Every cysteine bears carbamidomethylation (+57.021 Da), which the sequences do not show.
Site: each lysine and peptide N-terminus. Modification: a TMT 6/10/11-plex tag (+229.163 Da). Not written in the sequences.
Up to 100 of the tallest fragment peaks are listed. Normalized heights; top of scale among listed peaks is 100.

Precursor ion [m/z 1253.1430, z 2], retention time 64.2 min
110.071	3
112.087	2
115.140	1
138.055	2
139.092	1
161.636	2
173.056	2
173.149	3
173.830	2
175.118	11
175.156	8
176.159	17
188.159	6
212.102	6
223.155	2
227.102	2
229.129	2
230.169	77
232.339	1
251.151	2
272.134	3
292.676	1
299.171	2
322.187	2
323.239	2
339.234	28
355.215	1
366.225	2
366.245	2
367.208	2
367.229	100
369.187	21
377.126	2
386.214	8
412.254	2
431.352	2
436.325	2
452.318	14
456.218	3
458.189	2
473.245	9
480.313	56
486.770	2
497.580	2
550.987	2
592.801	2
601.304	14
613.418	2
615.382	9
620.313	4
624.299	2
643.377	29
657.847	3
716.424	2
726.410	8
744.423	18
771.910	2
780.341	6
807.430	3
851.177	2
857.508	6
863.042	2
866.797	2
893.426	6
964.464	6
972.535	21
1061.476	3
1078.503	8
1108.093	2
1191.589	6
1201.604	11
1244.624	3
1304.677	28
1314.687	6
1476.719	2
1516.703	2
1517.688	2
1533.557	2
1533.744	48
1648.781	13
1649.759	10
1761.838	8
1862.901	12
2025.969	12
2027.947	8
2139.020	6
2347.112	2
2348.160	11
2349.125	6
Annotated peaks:
* 175.118 = y1 +R
* 386.214 = y3 +PN
* 473.245 = y4 +S
* 620.313 = y5 +F
* 780.341 = y6 +C
* 893.426 = y7 +L
* 964.464 = y8 +A
* 1078.503 = y9 +N
* 1191.589 = y10 +I
* 1304.677 = y11 +I
* 1476.719 = y13 +GD
* 1533.744 = y14 +G
* 1648.781 = y15 +D
* 1761.838 = y16 +L
* 1862.901 = y17 +T
* 2025.969 = y18 +Y
* 367.229 = b1 +H
* 480.313 = b2 +L
* 643.377 = b3 +Y
* 744.423 = b4 +T
* 857.508 = b5 +L
* 972.535 = b6 +D
* 1201.604 = b9 +GGD
* 1314.687 = b10 +I
* 657.847 = b10²⁺
* 272.134 = y2-NH3
* 369.187 = y3-NH3
* 456.218 = y4-NH3
* 1061.476 = y9-NH3
* 1516.703 = y14-NH3
* 726.410 = b4-H2O
* 339.234 = a1
* 452.318 = a2
* 615.382 = a3
* 716.424 = a4
* 1244.624 = precursor-NH3²⁺
* 173.056 = DG internal
* 212.102 = PN internal
* 299.171 = INA internal
* 412.254 = IINA internal
* 110.071 = imm H
* 112.087 = imm R-NH3
* 230.169 = cleaved tag
Assignment: HLYTLDGGDIINALCFSPNR [near certain]
Mods: only the fixed ones
Calculated mass: 2504.2685 Da
Error: +1.2 ppm
Explained intensity: 80%
Bond coverage: 17 of 19
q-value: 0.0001
Source protein: Small ribosomal subunit protein RACK1 (RACK1, P63244)
Location: 226-245
Taxon: Homo sapiens

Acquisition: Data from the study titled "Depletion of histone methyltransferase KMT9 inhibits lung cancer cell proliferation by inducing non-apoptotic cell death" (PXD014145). Material from Homo sapiens was analysed. Sample conditions: strain: A549; material: cells; time: 3 days after transfection; medium: DMEM with 10% fetal calf serum; mixed conditions: siControl and siKMT9alpha knock-down, 4 replicates each. Peptides were generated by digestion with trypsin. Fragmentation by HCD; spectra measured on Q Exactive.